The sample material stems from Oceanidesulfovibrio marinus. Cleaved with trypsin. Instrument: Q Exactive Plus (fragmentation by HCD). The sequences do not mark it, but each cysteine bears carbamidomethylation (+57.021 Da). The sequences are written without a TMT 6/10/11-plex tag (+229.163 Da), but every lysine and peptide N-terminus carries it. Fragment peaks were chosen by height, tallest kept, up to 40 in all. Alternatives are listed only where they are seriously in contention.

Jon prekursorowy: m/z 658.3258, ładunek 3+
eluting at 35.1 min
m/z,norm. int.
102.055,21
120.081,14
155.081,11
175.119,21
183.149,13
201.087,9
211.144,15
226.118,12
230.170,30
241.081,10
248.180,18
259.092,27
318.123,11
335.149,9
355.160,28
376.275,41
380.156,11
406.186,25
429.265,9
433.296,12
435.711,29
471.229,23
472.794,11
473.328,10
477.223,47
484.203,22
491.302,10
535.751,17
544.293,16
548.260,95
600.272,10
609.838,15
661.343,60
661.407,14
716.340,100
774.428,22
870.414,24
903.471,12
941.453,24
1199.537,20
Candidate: AQN(deam)GDPGAEELIAAACR (prob. 0.99)
Formula: C78[13C]4H134N23[15N]O30S
Calculated mass: 1971.9523 Da
Precursor mass error: +1.7 ppm
Backbone bonds with an ion: 13 of 16
Residues the ladder does not order: A1-Q2, G4-D5, P6-G7
Interpreted peaks:
175.119 y1
335.149 y2
406.186 y3
477.223 y4
548.260 y5
661.343 y6
774.428 y7
903.471 y8
429.265 b2
544.293 b3
716.340 b5
870.414 b7
941.453 b8
1199.537 b10
318.123 y2-NH3
155.081 int. PG
201.087 int. AE
226.118 int. PGA
241.081 int. EE-H2O
259.092 int. EE
355.160 int. PGAE
484.203 int. PGAEE
102.055 imm E
230.170 cleaved tag